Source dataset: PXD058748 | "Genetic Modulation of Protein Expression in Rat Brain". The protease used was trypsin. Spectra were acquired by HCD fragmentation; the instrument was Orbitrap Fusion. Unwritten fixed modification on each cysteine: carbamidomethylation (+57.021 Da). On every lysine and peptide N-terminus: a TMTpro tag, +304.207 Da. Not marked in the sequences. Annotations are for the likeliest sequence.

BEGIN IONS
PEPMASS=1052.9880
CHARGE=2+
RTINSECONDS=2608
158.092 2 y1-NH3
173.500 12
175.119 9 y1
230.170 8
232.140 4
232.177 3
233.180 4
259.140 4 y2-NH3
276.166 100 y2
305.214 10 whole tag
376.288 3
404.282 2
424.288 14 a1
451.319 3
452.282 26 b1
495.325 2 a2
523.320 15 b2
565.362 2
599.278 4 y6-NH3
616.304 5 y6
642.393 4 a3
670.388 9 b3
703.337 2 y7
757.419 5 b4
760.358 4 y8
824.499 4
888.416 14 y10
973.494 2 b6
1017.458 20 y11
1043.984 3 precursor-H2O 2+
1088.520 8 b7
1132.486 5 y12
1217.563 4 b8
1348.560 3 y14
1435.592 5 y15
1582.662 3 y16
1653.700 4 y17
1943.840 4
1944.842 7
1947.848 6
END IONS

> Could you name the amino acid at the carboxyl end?
Residue: arginine (R).

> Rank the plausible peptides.
FAFSSEDEGAGSGPADTR, secure